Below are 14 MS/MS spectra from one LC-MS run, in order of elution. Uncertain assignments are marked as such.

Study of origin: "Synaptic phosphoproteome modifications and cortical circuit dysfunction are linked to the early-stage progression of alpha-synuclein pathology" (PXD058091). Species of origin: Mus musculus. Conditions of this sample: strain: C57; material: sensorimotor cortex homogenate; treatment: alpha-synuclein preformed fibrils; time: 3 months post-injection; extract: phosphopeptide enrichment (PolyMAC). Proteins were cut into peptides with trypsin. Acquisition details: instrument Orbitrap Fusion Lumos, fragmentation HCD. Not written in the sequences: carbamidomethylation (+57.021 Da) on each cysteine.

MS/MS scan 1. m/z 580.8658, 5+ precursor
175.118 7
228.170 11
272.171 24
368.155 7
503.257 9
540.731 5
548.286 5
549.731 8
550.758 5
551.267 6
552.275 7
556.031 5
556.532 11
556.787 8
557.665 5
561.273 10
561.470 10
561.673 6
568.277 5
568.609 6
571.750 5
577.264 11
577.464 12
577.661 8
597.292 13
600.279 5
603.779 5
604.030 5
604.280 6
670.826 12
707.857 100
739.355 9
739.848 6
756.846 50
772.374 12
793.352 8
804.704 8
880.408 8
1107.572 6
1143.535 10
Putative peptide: HS(+79.97)YTPTTSRSPQHFHRPGNEPSSGR
How sure: 25%
Also possible: HSYT(+79.97)PTTSRSPQHFHRPGNEPSSGR, probability 20%; HSY(+79.97)TPTTSRSPQHFHRPGNEPSSGR, probability 20%; HSYTPTTSRS(+79.97)PQHFHRPGNEPSSGR, probability 15%
Observed mass: 2899.293 Da
What each peak is (first sequence):
175.12 y1
503.26 y5
550.76 b10-98^2
561.27 p-98^5
561.47 p-98^5 isotope
561.67 p-98^5 2nd isotope
568.28 y15^3
568.61 y15^3 isotope
577.26 p-18^5
577.46 p-17^5
577.66 p-17^5 isotope
597.29 y11^2
670.83 y12^2
739.36 y13^2

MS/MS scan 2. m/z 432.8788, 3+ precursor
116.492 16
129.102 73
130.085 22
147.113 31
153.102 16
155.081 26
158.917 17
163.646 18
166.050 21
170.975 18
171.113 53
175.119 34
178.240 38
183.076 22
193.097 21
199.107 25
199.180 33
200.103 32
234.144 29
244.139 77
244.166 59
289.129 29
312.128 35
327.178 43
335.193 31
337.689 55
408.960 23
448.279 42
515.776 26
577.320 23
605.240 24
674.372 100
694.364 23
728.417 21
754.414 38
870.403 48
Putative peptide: RST(+79.97)PTPELTSK
How sure: 90%
Observed mass: 1295.615 Da; Order not shown by the fragments: R1-S2, T3-T5
What each peak is:
129.10 y1-18
130.09 y1-17
147.11 y1
171.11 internal-PT-28
199.11 internal-PT
234.14 y2
244.14 b2
312.13 b5^2
327.18 b3-98
335.19 y3
337.69 y6^2
448.28 y4
577.32 y5
605.24 b5-18
674.37 y6

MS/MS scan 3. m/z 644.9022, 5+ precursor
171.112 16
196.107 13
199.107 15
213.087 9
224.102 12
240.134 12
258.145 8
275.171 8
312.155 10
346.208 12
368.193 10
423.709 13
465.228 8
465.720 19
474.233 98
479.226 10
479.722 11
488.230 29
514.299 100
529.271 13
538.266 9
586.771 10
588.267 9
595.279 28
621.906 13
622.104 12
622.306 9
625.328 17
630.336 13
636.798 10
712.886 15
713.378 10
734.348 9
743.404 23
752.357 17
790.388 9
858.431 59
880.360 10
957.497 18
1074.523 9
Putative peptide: TPNHDGGKHTEPNETT(+79.97)PLTEPEKGPVETK
How sure: 25%
Also possible: TPNHDGGKHT(+79.97)EPNETTPLTEPEKGPVETK, probability 15%; T(+79.97)PNHDGGKHTEPNETTPLTEPEKGPVETK, probability 10%; TPNHDGGKHTEPNET(+79.97)TPLTEPEKGPVETK, probability 5%
Observed mass: 3219.475 Da
What each peak is (first sequence):
171.11 a2
199.11 b2
630.34 y6
712.89 y13^2

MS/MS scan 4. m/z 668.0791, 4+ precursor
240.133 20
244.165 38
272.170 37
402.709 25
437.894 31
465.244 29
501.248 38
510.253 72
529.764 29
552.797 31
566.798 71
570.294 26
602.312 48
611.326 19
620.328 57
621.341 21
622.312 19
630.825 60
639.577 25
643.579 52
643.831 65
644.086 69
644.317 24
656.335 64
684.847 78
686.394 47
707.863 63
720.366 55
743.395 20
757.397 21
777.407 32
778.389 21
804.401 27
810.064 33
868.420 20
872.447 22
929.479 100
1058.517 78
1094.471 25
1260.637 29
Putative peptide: GS(+79.97)LSRHPSSQLAGPGVEGGEGTQKPR
How sure: 50%
Also possible: GSLS(+79.97)RHPSSQLAGPGVEGGEGTQKPR, probability 40%
Observed mass: 2668.287 Da
What each peak is (first sequence):
240.13 b3-98
272.17 y2
402.71 b8-98^2
437.89 y13^3
465.24 y9^2
510.25 b10-98^2
529.76 y10^2
566.80 b11-98^2
570.29 y11-18^2
602.31 b12-98^2
620.33 b6-98
630.83 b13-98^2
643.58 p-98^4
643.83 p-98^4 isotope
644.09 p-98^4 2nd isotope
656.34 y13^2
684.85 y14^2
686.39 y6
707.86 b15-98^2
720.37 y15^2
757.40 b16-98^2
929.48 y9
1058.52 y10
1260.64 b13-98

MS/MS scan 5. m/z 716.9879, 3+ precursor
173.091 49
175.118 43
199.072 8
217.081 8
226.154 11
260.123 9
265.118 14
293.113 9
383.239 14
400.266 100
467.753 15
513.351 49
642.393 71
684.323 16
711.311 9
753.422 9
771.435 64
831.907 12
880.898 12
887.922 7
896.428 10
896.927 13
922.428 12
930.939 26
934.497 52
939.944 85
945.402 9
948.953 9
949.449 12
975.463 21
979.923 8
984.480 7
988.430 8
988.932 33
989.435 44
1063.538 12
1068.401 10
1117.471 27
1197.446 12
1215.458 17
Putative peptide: TASETRS(+79.97)EGSEYEEIPKR
How sure: 65%
Also possible: TASET(+79.97)RSEGSEYEEIPKR, probability 20%; TASETRSEGS(+79.97)EYEEIPKR, probability 10%
Observed mass: 2147.942 Da
What each peak is (first sequence):
173.09 b2
175.12 y1
199.07 internal-SE-18
217.08 internal-SE
226.15 internal-PK
260.12 b3
265.12 internal-EY-28
293.11 internal-EY
383.24 y3-17
400.27 y3
467.75 y7^2
513.35 y4
642.39 y5
684.32 p-98^3
711.31 p-17^3
753.42 y6-18
771.44 y6
831.91 y14-98^2
880.90 y14^2
896.43 y15-98^2
896.93 y15-98^2 isotope
934.50 y7
939.94 y16-98^2
975.46 y17-98^2
979.92 y16-18^2
988.43 b10-98
988.93 y16^2
989.44 y16^2 isotope
1063.54 y8
1068.40 b10-18
1117.47 b11-98
1197.45 b11-18
1215.46 b11

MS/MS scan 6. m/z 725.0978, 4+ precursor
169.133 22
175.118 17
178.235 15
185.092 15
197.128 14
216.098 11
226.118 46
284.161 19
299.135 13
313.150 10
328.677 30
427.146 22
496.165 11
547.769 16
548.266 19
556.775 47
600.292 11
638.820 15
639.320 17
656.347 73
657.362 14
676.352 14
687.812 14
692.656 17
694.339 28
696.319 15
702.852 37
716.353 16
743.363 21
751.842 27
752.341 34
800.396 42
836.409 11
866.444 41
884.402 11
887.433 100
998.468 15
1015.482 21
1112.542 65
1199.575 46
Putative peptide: SPSQQRLS(+79.97)PQGQQPVSPQSGSPQQQR
How sure: 60%
Also possible: SPS(+79.97)QQRLSPQGQQPVSPQSGSPQQQR, probability 25%; S(+79.97)PSQQRLSPQGQQPVSPQSGSPQQQR, probability 5%
Observed mass: 2896.362 Da
What each peak is (first sequence):
169.13 internal-PV-28
175.12 y1
185.09 b2
197.13 internal-PV
216.10 internal-SQ
226.12 internal-PQ
284.16 internal-PVS
313.15 internal-PSQ
328.68 y5^2
547.77 y10-18^2
548.27 y10-17^2
556.78 y10^2
600.29 y11^2
638.82 b12-98^2
639.32 y5-17
656.35 y5
687.81 b12^2
702.85 b13-98^2
751.84 b13^2
752.34 b13^2 isotope
800.40 y7
866.44 b8-98
887.43 y8
998.47 y9-17
1015.48 y9
1112.54 y10
1199.58 y11

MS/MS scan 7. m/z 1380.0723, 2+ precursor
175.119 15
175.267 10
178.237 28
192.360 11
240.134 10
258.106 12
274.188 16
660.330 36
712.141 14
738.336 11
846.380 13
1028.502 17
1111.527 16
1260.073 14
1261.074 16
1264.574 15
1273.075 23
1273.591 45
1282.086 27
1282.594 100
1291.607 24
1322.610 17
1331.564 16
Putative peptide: AEGYEKTDDVS(+79.97)EKTS(+79.97)LADQEEVR
How sure: 25%
Also possible: AEGYEKT(+79.97)DDVSEKTS(+79.97)LADQEEVR, probability 20%; AEGYEKTDDVSEKT(+79.97)S(+79.97)LADQEEVR, probability 15%; AEGY(+79.97)EKTDDVSEKTS(+79.97)LADQEEVR, probability 10%
Observed mass: 2758.130 Da
What each peak is (first sequence):
175.12 y1
258.11 b3
274.19 y2
660.33 y5
846.38 y7
1028.50 y9-98

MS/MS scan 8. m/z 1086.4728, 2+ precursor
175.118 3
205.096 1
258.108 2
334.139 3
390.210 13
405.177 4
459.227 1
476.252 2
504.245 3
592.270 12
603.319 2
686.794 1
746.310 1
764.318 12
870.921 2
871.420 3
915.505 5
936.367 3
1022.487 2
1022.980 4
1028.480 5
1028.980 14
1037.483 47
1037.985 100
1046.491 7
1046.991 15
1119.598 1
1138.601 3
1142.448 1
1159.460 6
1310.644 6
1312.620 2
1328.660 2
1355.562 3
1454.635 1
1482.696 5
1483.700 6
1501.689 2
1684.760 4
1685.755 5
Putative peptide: FGEAVVVGRPGS(+79.97)GDGDSDQSR
How sure: 99%
Observed mass: 2170.931 Da; Order not shown by the fragments: F1-G2, V7-R9, P10-S12, G13-D14, G15-D16, S17-D18, Q19-S20
What each peak is:
175.12 y1
205.10 b2
258.11 internal-GEA
334.14 b3
390.21 y3
405.18 b4
476.25 a5
504.25 b5
592.27 y5
603.32 b6
686.79 y14-98^2
746.31 y7-18
764.32 y7
870.92 y18-98^2
871.42 y18-98^2 isotope
915.51 b9
936.37 y9
1037.48 p-98^2
1037.99 p-98^2 isotope
1138.60 b12-98
1159.46 y12-98
1310.64 b14-98
1482.70 b16-98
1483.70 b16-98 isotope
1684.76 b18-98
1685.76 b18-98 isotope

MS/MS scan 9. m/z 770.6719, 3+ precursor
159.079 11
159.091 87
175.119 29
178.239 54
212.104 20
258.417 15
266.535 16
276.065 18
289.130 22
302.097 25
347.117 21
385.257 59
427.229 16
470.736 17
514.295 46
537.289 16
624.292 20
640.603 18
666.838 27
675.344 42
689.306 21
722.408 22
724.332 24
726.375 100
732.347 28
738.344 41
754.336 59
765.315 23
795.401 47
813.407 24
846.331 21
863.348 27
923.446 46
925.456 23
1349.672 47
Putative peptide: WCDCKLPNSKQS(+79.97)PDEPLR
How sure: 80%
Also possible: WCDCKLPNS(+79.97)KQSPDEPLR, probability 10%
Observed mass: 2308.994 Da
What each peak is (first sequence):
159.09 imm. W
175.12 y1
212.10 internal-PN
276.07 internal-CD
289.13 internal-CK
347.12 b2
385.26 y3
427.23 internal-PNSK
514.30 y4
675.34 y12-98^2
724.33 y12^2
726.38 y6
795.40 y7-98
846.33 b6-17
863.35 b6
923.45 y8-98
1349.67 y12-98

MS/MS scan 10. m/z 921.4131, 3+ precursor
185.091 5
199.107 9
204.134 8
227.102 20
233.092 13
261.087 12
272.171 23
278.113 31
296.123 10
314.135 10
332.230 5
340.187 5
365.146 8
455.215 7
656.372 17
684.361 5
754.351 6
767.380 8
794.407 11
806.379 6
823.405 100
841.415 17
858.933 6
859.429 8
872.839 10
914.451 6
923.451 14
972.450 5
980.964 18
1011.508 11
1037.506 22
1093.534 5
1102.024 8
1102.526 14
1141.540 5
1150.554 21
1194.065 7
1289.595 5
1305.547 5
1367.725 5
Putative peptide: YNSPELDEEGYSIRPEEPGS(+79.97)TKGK
How sure: 60%
Also possible: YNSPELDEEGYSIRPEEPGST(+79.97)KGK, probability 35%
Observed mass: 2761.217 Da
What each peak is (first sequence):
185.09 internal-SP
199.11 internal-PE-28
204.13 y2
227.10 internal-PE
261.09 b2-17
278.11 b2
296.12 internal-SPE-18
314.14 internal-SPE
332.23 y3
340.19 internal-PEL
365.15 b3
455.22 internal-PELD
656.37 y7-98
684.36 y13-98^2
754.35 y7
794.41 y15-98^2
806.38 y14-17^2
858.93 y16-98^2
859.43 y16-98^2 isotope
914.45 y9-98
923.45 y17-98^2
972.45 y17^2
980.96 y18-98^2
1011.51 y10-98
1037.51 y19-98^2
1102.02 y20-98^2
1102.53 y20-98^2 isotope
1150.55 y21-98^2
1194.07 y22-98^2
1367.73 y13-98

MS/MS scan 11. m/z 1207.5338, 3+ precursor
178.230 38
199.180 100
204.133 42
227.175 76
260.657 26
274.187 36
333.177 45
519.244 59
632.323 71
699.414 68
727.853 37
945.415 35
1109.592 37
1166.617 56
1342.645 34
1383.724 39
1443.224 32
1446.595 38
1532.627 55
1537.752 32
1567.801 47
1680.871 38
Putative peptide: LIAASSRPNQAGSEGQLVLSSS(+79.97)QSEES(+79.97)DLGEEGK
How sure: 20%
Also possible: LIAASSRPNQAGSEGQLVLS(+79.97)SSQSEES(+79.97)DLGEEGK, probability 15%; LIAASSRPNQAGSEGQLVLSS(+79.97)SQSEES(+79.97)DLGEEGK, probability 15%; LIAASSRPNQAGSEGQLVLSSSQS(+79.97)EES(+79.97)DLGEEGK, probability 10%
Observed mass: 3619.580 Da
What each peak is (first sequence):
199.18 a2
204.13 y2
227.18 b2
333.18 y3
519.24 y5
632.32 y6
699.41 b7
945.42 y9-98
1109.59 b11
1166.62 b12
1567.80 b16
1680.87 b17

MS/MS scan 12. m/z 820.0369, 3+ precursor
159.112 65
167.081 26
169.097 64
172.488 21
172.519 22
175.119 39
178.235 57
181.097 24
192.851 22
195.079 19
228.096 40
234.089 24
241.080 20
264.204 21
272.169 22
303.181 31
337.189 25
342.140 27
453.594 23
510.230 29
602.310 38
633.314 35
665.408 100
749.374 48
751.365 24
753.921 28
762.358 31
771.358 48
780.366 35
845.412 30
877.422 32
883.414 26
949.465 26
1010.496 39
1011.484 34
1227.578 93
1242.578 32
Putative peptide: S(+79.97)VCTLQITDTTGSHQFPAMQR
How sure: 70%
Also possible: SVCT(+79.97)LQITDTTGSHQFPAMQR, probability 10%
Observed mass: 2457.089 Da
What each peak is (first sequence):
169.10 b2-98
175.12 y1
303.18 y2
602.31 y5
749.37 y6
845.41 y15^2
877.42 y7
1242.58 y11-17

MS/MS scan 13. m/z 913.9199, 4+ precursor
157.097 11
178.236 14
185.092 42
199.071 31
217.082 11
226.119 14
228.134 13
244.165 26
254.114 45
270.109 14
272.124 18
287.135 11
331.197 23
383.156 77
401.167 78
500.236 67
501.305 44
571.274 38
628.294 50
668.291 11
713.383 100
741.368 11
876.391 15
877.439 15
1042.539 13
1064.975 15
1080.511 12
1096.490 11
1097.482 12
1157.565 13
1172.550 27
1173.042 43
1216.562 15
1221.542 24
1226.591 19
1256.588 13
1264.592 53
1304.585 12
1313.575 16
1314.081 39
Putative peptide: (+42.01)-AASEVAGLGAGTPSPSESSALCASKS(+79.97)DESLPDGLSPK
How sure: 45%
Also possible: (+42.01)-AASEVAGLGAGTPSPSESS(+79.97)ALCASKSDESLPDGLSPK, probability 25%; (+42.01)-AASEVAGLGAGTPSPSES(+79.97)SALCASKSDESLPDGLSPK, probability 20%; (+42.01)-AASEVAGLGAGTPSPSESSALCAS(+79.97)KSDESLPDGLSPK, probability 10%
Observed mass: 3651.650 Da
What each peak is (first sequence):
157.10 a2
185.09 b2
199.07 internal-SE-18
217.08 internal-SE
228.13 internal-VAG
244.17 y2
254.11 b3-18
270.11 internal-PDG
272.12 b3
287.14 internal-GAGT
331.20 y3
383.16 b4-18
401.17 b4
500.24 b5
501.31 y5
571.27 b6
628.29 b7
713.38 y7
741.37 b8
1042.54 y10
1064.98 y20^2
1080.51 y21-98^2
1157.57 y11
1172.55 y23-98^2
1173.04 y23-98^2 isotope
1221.54 y23^2
1226.59 y12-98
1264.59 y25-98^2
1304.59 y25-18^2
1313.58 y25^2
1314.08 y25^2 isotope

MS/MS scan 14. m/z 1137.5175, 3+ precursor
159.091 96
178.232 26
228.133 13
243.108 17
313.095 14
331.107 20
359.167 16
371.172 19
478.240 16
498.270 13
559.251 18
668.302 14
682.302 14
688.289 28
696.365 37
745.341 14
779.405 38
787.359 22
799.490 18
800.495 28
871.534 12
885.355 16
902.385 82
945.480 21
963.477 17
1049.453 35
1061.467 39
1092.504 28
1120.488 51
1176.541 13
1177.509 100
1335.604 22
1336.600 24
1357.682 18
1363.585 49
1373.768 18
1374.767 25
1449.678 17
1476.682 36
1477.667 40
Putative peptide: RSDAEEVDFAGWLCSTIGLNQPST(+79.97)PTHAASI
How sure: 85%
Observed mass: 3409.531 Da; Order not shown by the fragments: R1-D3, A4-E5, C14-Q21, P22-T24, P25-T26, H27-I31
What each peak is:
159.09 imm. W
228.13 internal-LN
243.11 internal-NQ
359.17 b3
478.24 internal-PTHAA
498.27 y5
559.25 b5
682.30 b12^2
688.29 b6
696.37 y7
779.41 y8-98
787.36 b7
885.36 b8-17
902.39 b8
963.48 y10-98
1049.45 b9
1061.47 y10
1120.49 b10
1177.51 b11
1335.60 a12
1336.60 a12 isotope
1363.59 b12
1476.68 b13